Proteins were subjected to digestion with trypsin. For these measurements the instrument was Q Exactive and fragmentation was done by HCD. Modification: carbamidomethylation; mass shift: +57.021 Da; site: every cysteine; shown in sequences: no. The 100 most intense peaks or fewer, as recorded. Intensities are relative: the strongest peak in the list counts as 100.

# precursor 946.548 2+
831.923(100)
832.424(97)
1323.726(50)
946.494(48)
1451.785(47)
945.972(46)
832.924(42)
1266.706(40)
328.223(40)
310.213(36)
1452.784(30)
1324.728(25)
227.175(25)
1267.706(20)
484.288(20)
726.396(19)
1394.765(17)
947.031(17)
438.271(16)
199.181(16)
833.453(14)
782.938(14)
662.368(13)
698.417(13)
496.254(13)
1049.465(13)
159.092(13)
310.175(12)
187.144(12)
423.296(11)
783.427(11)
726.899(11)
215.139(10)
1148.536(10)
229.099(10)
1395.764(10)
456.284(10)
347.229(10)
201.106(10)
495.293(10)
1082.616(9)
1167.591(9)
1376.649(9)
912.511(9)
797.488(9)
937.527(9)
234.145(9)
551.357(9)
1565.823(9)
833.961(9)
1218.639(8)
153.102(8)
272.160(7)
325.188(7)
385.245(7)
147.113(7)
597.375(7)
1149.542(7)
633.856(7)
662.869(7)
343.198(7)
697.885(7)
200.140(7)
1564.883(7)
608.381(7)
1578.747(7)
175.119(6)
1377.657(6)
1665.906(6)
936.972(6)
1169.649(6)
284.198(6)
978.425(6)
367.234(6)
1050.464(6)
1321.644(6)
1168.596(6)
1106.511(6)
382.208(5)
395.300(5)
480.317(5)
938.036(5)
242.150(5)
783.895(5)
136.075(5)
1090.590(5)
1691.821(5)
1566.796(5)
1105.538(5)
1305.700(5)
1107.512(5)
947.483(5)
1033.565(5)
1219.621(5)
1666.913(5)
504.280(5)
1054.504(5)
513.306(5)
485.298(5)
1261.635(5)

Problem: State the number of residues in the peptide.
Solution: Its length is 19 residues.

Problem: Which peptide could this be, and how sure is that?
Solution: ILTIGAGPSGLDVTLHLSK
How sure: high, 99%

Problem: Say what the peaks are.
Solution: 1323.726 y13 | 1451.785 y15 | 1266.706 y12 | 328.223 b3 | 310.213 b3-H2O | 1452.784 y15 isotope | 1324.728 y13 isotope | 227.175 b2 | 1267.706 y12 isotope | 484.288 y4 | 726.396 y15 2+ | 1394.765 y14 | 199.181 a2 | 782.938 y16 2+ | 662.368 y13 2+ | 698.417 y6 | 187.144 internal LT-CO | 423.296 b4-H2O | 726.899 y15 2+ isotope | 215.139 internal LT | 1395.764 y14 isotope | 347.229 y3 | 1082.616 y10 | 912.511 y8 | 797.488 y7 | 234.145 y2 | 551.357 b6-H2O | 272.160 internal TIG | 385.245 internal LTIG | 147.113 y1 | 597.375 y5 | 633.856 y12 2+ | 662.869 y13 2+ isotope | 343.198 internal TIGA | 697.885 y14 2+ | 608.381 b7-H2O | 1665.906 y17 | 1169.649 y11 | 480.317 b5-H2O | 242.150 internal IGA | 1666.913 y17 isotope | 513.306 y9 2+

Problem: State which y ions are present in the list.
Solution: y1, y2, y3, y4, y5, y6, y7, y8, y9, y10, y11, y12, y13, y14, y15, y16 and y17.

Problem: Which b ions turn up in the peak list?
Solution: b2 and b3.

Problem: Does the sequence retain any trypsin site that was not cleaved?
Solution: It has none.